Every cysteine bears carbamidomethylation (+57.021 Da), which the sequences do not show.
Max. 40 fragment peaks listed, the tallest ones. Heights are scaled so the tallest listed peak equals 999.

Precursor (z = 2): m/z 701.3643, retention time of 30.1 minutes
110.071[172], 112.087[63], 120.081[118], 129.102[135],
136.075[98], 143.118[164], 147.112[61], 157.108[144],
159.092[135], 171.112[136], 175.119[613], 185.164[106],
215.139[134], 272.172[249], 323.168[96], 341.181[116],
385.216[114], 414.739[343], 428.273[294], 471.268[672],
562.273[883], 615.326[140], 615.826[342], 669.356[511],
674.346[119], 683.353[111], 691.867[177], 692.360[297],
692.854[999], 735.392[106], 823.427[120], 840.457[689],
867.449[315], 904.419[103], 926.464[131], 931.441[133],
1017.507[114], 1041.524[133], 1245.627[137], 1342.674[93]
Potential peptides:
  RVEIVQDGSGWR (firm)
PTMs: none | Formula: C60H96N20O19 | Matched intensity: 47% | Backbone bonds with an ion: 6 of 11 | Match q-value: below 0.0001 | Protein match: EF-hand domain-containing protein (FRAAL2455, Q0RMZ2) | Residues the ladder does not order: V2-E3, V5-D7, G8-G10
Peak identities: {"immonium R-NH3": 112.087, "y1-H2O": 157.108, "immonium W": 159.092, "y1": 175.119, "b3": 385.216, "y5": 562.273, "precursor-H2O^2": 692.360, "precursor-NH3^2": 692.854, "b7-NH3": 823.427, "b7": 840.457, "y8": 904.419, "y9": 1017.507, "b10": 1041.524, "y11": 1245.627}

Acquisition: Sample: Frankia alni ACN14a. The sample: strain: ACN14a. The digesting enzyme was trypsin. The instrument in this experiment was Q Exactive.